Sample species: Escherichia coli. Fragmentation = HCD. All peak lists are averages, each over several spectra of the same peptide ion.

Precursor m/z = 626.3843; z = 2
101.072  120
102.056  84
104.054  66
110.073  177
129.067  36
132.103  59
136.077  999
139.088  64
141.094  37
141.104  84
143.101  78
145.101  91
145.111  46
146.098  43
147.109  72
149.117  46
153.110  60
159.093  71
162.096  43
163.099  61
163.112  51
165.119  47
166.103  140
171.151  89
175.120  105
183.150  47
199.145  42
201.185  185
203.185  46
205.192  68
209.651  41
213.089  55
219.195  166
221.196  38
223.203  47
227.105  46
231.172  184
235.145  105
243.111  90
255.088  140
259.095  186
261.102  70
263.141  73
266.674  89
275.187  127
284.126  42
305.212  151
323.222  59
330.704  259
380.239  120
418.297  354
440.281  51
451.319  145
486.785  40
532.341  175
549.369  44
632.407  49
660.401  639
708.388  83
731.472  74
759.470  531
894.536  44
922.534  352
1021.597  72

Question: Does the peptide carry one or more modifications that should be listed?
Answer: Yes, the peptide bears an iTRAQ 8-plex tag on the N-terminus.

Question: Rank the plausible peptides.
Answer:
1. [iTRAQ8plex]-INQVYVVL: 0.99

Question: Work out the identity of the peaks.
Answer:
101.072	immonium Q
132.103	y1
136.077	immonium Y
171.151	int(VV-CO)
199.145	int(VV)
231.172	y2
235.145	int(VY-CO)
243.111	int(NQ)
263.141	int(VY)
305.212	tag ion
418.297	b1
532.341	b2
632.407	a3
660.401	b3
731.472	a4
759.470	b4
894.536	a5
922.534	b5
1021.597	b6

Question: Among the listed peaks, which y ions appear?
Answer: y1 and y2.